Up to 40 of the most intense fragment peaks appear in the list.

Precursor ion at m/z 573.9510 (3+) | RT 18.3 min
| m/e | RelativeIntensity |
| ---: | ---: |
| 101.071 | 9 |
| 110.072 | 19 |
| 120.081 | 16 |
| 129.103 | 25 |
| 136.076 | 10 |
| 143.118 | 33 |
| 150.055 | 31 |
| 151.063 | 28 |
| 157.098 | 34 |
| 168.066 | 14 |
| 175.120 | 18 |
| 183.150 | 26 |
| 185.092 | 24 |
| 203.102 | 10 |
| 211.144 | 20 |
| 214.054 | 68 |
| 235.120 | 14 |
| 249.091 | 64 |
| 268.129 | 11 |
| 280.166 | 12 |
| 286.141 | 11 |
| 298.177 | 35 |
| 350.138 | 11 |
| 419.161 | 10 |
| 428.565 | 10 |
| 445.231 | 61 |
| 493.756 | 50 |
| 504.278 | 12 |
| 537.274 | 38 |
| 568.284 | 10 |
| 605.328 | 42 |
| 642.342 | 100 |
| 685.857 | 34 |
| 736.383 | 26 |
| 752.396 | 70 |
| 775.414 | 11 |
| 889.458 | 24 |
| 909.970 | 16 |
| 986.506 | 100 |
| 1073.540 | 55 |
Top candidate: TM(+15.99)TSPISPHFTVTER, 99%
PTMs: oxidation on M2 | Elemental formula: C74H118N20O25S | Monoisotopic mass: 1718.8298 Da | Protein match: Acrosin-binding protein (ACRBP, Q8NEB7) | Protein positions: 148-162 | Peptide ends: one end was not made by the enzyme | Residues whose order the peaks leave open: T1-M2, P5-I6, V12-E14
Fragment assignments: {"175.120": "y1", "504.278": "y4", "605.328": "y5", "752.396": "y6", "889.458": "y7", "445.231": "y7++", "986.506": "y8", "493.756": "y8++", "1073.540": "y9", "537.274": "y9++", "642.342": "y11++", "685.857": "y12++", "736.383": "y13++", "249.091": "b2", "350.138": "b3", "185.092": "b2-CH4SO", "286.141": "b3-CH4SO", "419.161": "b4-H2O", "183.150": "internal-PI-CO", "211.144": "internal-PI", "235.120": "internal-PH", "280.166": "internal-SPI-H2O", "298.177": "internal-SPI", "110.072": "imm. H", "120.081": "imm. F"}

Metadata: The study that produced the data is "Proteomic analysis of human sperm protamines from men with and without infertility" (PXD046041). In terms of species, the sample is from Homo sapiens. Conditions of this sample: material: sperm; extract: acid-extracted protamines, gel bands of protamine 1 and 2. The sample was digested using trypsin. The measurements were made on Orbitrap Fusion Lumos.